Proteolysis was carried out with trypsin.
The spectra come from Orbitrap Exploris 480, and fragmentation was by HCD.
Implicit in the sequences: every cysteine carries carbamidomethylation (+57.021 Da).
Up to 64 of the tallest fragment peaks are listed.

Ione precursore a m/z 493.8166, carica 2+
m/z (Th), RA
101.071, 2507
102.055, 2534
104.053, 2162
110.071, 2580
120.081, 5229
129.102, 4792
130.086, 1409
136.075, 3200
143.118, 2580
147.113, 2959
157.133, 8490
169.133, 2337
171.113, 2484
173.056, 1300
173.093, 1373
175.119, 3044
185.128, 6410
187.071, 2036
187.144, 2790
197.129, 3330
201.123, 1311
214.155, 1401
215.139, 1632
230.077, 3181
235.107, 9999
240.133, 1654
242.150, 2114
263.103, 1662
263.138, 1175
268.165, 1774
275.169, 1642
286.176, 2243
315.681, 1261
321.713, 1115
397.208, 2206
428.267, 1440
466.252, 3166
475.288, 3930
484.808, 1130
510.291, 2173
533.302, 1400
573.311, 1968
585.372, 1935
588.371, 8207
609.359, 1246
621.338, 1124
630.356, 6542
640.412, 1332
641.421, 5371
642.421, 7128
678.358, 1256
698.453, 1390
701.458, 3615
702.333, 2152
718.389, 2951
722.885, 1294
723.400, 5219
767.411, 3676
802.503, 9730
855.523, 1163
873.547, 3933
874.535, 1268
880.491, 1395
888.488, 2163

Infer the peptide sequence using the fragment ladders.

The precursor ion (m/z 493.8166, charge 2+) has a neutral mass of 985.619 Da.

The y series is read from the C-terminus and starts from water plus a proton (19.018):
y1 147.113: +128.095 = K
y(n) 275.169: +128.056 = possibly Q, or A + G (order not shown)
y(n) 475.288: +200.119 = possibly L/I + S, or T + V (order not shown)
y(n) 588.371: +113.083 = L/I
y(n) 701.458: +113.087 = L/I
y(n) 802.503: +101.045 = T
y(n) 873.547: +71.044 = A
Beyond the last y ion, up to the whole peptide (MH+): 113.08 = L/I

For the b series, read from the N-terminus and start from a proton (1.007):
b2 185.128: +184.121 = possibly A + L/I (order not shown)
b3 286.176: +101.048 = T

So far the sequence reads LATLL[gap 200.119][gap 128.056]K, with masses in place of the unread parts. L is written for L/I.

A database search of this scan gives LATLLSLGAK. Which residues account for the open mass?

SL weighs 200.116, for the gap of 200.119.
GA weighs 128.059, for the gap of 128.056.
Peptide mass: 985.617 Da (calculated).

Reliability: 99%
Fragment matches:
y(1): 147.113
y(3): 275.169
y(5): 475.288
y(6): 588.371
y(7): 701.458
y(8): 802.503
y(9): 873.547
b(2): 185.128
b(3): 286.176
y(1)-H2O: 129.102
y(1)-NH3: 130.086
y(2)-NH3: 201.123
y(9)-H2O: 855.523
y(9)-H2O²⁺: 428.267
b(3)-H2O: 268.165
a(2): 157.133
precursor-H2O²⁺: 484.808
int. LGA: 242.150